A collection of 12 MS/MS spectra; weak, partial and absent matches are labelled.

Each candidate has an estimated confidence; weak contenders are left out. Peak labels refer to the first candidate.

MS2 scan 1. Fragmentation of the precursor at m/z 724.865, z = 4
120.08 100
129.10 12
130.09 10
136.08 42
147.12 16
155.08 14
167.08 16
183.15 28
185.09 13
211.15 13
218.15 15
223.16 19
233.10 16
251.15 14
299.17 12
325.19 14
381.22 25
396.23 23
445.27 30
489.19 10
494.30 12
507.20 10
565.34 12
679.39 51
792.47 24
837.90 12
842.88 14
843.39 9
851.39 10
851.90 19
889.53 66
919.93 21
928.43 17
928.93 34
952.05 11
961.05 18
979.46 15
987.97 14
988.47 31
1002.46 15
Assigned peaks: y1 +K (147.12), y2 +A (218.15), y3 +Y (381.22), y4 +I (494.30), y5 +A (565.34), y6 +N (679.39), y7 +L (792.47), y8 +P (889.53), y8^2 (445.27), y1-18 (129.10), y1-17 (130.09), internal PG (155.08), internal PI-28 (183.15), internal PI (211.15), internal LNA (299.17), internal PLN (325.19), internal PLNA (396.23), F immonium (120.08), Y immonium (136.08)
Best match: (carb)-EMYTLGITNFPIPGEPGFPLNAIYAK (confidence 90%)

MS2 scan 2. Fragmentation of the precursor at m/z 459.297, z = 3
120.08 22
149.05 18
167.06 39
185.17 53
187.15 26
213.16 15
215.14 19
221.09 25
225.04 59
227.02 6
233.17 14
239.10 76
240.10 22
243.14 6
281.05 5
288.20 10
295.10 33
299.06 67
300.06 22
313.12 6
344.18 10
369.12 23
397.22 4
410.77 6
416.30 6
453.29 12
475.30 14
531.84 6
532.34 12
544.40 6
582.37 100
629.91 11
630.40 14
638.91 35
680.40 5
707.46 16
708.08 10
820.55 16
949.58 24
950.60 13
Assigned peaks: y2 +LR (288.20), y3 +K (416.30), y4 +K (544.40), y5 +Y (707.46), y6 +L (820.55), y6^2 (410.77), y7^2 +E (475.30), y8^2 +L (531.84), y9^2 +T (582.37), y10^2 +L (638.91), b2 +VL (213.16), y10-18^2 (629.91), a2 (185.17), precursor-18^3 (453.29), internal TLE (344.18), y10-18^2 13C (630.40)
Best match: VLTLELYKKLR (confidence 99%)

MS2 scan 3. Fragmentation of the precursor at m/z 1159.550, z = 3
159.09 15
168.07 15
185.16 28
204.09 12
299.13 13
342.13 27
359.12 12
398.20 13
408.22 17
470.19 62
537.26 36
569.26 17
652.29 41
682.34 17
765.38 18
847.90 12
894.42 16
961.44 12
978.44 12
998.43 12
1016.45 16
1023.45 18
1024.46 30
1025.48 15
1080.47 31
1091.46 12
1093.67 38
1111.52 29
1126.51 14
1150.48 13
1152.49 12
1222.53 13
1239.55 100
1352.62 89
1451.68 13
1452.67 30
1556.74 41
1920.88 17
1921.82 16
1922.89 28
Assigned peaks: y3 +NFK (408.22), y4 +E (537.26), y5 +D (652.29), y6 +I (765.38), y7 +E (894.42), y8 +E (1023.45), y9 +E (1152.49), y10 +S (1239.55), y11 +L (1352.62), y12 +V (1451.68), y16 (1920.88), b10 (1016.45), y10-17 (1222.53), b4-18 (299.13), b5-18 (398.20), b10-18 (998.43), b11-18 (1111.52), internal PDE (342.13), internal DDQ (359.12), internal PDEQ (470.19), internal PDEQV (569.26), internal PDEQVL (682.34), y8 13C (1024.46), y12 13C (1452.67)
Best match: SAGTVELDDQIQANLPDEQVLSEEEIDENFK selected as M+1 (confidence 85%) / none of these (confidence 15%)

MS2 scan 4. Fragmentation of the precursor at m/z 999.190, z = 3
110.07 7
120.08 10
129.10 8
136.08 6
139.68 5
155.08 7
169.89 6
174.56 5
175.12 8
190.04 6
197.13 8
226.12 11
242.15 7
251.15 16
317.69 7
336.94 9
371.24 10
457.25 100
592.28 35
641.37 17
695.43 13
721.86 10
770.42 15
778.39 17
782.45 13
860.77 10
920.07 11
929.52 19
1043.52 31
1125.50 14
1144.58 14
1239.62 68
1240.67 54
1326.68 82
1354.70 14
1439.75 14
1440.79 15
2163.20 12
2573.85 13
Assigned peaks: y1 +R (175.12), y4 +PNA (457.25), y6 +AI (641.37), y7 +E (770.42), y9 +SW (1043.52), y12 +SPV (1326.68), y13 +I (1439.75), b12^2 (721.86), b13^2 +L (778.39), b10-18^2 (592.28), internal PV (197.13), internal PQ (226.12), internal IQ (242.15), internal IH (251.15), H immonium (110.07), F immonium (120.08), Y immonium (136.08)
Best match: YIHPQQEAFSIQLISPVSWEAIPNAR selected as M+1 (confidence 90%)

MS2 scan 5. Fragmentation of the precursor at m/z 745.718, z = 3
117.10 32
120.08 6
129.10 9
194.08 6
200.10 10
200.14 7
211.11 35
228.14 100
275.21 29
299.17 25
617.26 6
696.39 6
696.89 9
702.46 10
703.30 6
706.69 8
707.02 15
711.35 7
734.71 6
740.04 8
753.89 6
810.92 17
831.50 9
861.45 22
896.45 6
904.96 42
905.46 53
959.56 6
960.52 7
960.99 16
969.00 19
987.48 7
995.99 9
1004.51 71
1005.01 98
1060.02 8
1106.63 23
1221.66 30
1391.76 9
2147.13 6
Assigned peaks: y2 +KK (275.21), y6 (702.46), y7 +E (831.50), y8 +Q (959.56), y9 +F (1106.63), y10 +D (1221.66), y12 +GL (1391.76), y12^2 (696.39), y13^2 +D (753.89), y14^2 +N (810.92), y15^2 +T (861.45), y16^2 +S (904.96), y17^2 +Q (969.00), y18^2 +A (1004.51), b2 +VQ (228.14), b3 +A (299.17), y1-18 (129.10), y16-17^2 (896.45), y18-17^2 (995.99), y19-17^2 (1060.02), b2-17 (211.11), b7-18 (711.35), a2 (200.14), precursor-17^3 (740.04), internal QA (200.10), F immonium (120.08), y12^2 13C (696.89), y16^2 13C (905.46), y18^2 13C (1005.01)
Best match: VQAQSTNDGLDFQESQLVKK (confidence 99%)

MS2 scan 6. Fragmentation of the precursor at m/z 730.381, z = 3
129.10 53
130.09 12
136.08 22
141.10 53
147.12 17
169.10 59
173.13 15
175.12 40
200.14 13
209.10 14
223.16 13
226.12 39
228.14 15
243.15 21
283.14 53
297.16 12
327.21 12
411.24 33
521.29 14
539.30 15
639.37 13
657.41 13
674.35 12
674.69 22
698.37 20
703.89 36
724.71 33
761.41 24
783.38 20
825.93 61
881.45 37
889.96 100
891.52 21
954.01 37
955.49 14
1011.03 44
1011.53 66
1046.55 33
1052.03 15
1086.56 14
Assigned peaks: y1 +R (175.12), y5 (657.41), y7 +AY (891.52), y10^2 +VMR (639.37), y11^2 +E (703.89), y12^2 +D (761.41), y13^2 +E (825.93), y14^2 +Q (889.96), y15^2 +K (954.01), y16^2 +N (1011.03), y16^3 (674.35), y17^2 +A (1046.55), b2 +PA (169.10), b3 +N (283.14), b4 +K (411.24), b5 +Q (539.30), b7 +ED (783.38), y14-17^2 (881.45), b5-18 (521.29), a2 (141.10), precursor-17^3 (724.71), internal NK (243.15), Y immonium (136.08), y16^3 13C (674.69), y16^2 13C (1011.53)
Best match: PANKQEDEVMRAYLQQLR (confidence 99%)

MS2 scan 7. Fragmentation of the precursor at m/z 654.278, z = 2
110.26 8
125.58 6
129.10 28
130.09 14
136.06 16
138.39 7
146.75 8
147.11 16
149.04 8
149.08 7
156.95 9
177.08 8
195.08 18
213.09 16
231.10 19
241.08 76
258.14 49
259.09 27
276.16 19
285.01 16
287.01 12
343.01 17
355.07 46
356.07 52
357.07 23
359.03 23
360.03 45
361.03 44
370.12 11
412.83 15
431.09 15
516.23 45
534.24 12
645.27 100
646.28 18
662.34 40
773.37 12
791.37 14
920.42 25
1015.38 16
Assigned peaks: y1 +K (147.11), y2 +E (276.16), y4 +EE (534.24), y5 +K (662.34), y7 +EE (920.42), b2 +EE (259.09), y1-18 (129.10), y1-17 (130.09), y2-18 (258.14), y4-18 (516.23), y6-18 (773.37), b2-18 (241.08), b3-18 (370.12), b8-17 (1015.38), a2 (231.10), precursor-18^2 (645.27)
Best match: EEEEEKEEEK (confidence 99%)

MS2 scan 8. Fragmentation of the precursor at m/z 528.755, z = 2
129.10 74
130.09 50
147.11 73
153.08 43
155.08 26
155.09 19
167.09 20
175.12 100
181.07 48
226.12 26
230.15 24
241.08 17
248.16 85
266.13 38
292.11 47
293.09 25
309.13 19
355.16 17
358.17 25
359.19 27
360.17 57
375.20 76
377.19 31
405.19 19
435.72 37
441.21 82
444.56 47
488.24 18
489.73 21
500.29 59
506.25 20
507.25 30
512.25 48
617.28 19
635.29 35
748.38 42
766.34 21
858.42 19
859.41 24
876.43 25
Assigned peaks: y1 +K (147.11), y2 +T (248.16), y4 +EE (506.25), y5 +E (635.29), y6 +L (748.38), y7 +Q (876.43), b1 +(carb)-H (181.07), b2 +Q (309.13), y1-18 (129.10), y1-17 (130.09), y2-18 (230.15), y3-18 (359.19), y4-18 (488.24), y5-18 (617.28), y7-18 (858.42), y7-17 (859.41), b2-17 (292.11), b3-17 (405.19), a1 (153.08)
Best match: (carb)-HQLEEETK (confidence 99%)

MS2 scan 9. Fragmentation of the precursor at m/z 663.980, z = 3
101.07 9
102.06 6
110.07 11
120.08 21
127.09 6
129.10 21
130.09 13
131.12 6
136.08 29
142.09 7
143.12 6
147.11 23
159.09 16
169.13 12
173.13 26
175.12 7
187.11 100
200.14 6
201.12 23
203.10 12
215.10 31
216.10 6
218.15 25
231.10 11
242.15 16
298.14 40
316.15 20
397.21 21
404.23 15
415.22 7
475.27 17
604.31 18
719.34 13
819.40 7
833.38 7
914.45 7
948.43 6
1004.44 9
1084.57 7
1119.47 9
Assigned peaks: y1 +K (147.11), y2 +A (218.15), y3 +W (404.23), y4 +A (475.27), y5 +E (604.31), y6 +N(deam) (719.34), y7 +N (833.38), y9 +GN (1004.44), y10 +D (1119.47), b2 +DV (215.10), b3 +T (316.15), b4 +V (415.22), y1-18 (129.10), y1-17 (130.09), y2-18 (200.14), y2-17 (201.12), b3-18 (298.14), b4-18 (397.21), a2 (187.11), internal NT (216.10), internal LQ (242.15), Q immonium (101.07), E immonium (102.06), W immonium (159.09)
Best match: DVTVLQNTDGNNN(deam)EAWAK (confidence 95%)

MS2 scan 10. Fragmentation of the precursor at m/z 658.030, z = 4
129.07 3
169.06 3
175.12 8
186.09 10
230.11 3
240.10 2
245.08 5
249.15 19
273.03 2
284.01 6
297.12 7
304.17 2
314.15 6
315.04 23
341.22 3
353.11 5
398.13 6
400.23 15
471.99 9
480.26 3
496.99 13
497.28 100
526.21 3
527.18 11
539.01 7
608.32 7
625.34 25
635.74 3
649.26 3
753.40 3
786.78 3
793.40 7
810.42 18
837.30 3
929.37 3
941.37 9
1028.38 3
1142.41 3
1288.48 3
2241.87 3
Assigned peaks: y1 +R (175.12), y3 +PQ (400.23), y4 +P (497.28), y4^2 (249.15), y5 +Q (625.34), y6 +Q (753.40), y7 +G (810.42), b2 +ED (245.08), b11 (1288.48), y4-17 (480.26), y5-17 (608.32), y7-17 (793.40), b4-18 (398.13), b5-18 (527.18), b9-18 (1028.38), b10-18 (1142.41), b11-18^2 (635.74), b14-17^2 (786.78), b15-17^2 (837.30), internal QG (186.09), internal GQQ (314.15)
Best match: EDGNEEDKENQGDETQ(deam)GQQPPQR (confidence 35%) / EDGNEEDKENQGDETQGQQPPQR selected as M+1 (confidence 25%) / EDGNEEDKENQ(deam)GDETQGQQPPQR (confidence 15%) / EDGNEEDKEN(deam)QGDETQGQQPPQR (confidence 5%)

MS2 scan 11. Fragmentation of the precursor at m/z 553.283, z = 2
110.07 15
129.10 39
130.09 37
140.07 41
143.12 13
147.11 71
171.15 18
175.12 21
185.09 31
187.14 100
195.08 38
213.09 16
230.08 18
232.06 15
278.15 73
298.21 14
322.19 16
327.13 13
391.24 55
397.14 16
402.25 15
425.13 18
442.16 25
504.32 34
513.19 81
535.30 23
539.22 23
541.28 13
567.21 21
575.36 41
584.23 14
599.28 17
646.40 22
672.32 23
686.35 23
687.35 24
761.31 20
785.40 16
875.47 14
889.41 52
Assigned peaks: y1 +K (147.11), y2 +M (278.15), y3 +I (391.24), y4 +I (504.32), y5 +A (575.36), y6 +A (646.40), y8 +NN(deam) (875.47), y1-18 (129.10), y1-17 (130.09), b2-18 (213.09), b3-18 (327.13), b4-18 (442.16), b5-18 (513.19), b6-18 (584.23), internal NN(deam) (230.08), internal AII (298.21)
Best match: ETNN(deam)AAIIMK (confidence 55%) / ETDNAAIIMK (confidence 30%) / ETN(deam)NAAIIMK (confidence 10%)

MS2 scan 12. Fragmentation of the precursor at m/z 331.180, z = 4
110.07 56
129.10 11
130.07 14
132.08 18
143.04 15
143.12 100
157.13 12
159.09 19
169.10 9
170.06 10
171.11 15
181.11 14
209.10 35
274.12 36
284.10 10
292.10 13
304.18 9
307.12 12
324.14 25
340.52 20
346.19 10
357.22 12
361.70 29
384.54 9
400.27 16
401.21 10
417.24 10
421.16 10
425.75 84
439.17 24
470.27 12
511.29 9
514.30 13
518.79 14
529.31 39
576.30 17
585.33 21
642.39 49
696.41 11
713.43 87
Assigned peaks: y3 +RPK (400.27), y4 +E (529.31), y5 +L (642.39), y6 +A (713.43), y6^2 (357.22), y7^2 +H (425.75), y8^2 +W (518.79), y8^3 (346.19), y9^2 +D (576.30), y9^3 (384.54), b2 +AV (171.11), y1-18 (129.10), y4-18 (511.29), y6-17 (696.41), y7-17^2 (417.24), a2 (143.12), internal HA-28 (181.11), internal HA (209.10), internal WH (324.14), internal DWH (439.17), internal ALER (470.27), H immonium (110.07), W immonium (159.09)
Best match: AVDWHALERPK (confidence 99%)

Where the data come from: The sample was taken from Homo sapiens. Cleaved with trypsin. The experiment used HCD for fragmentation.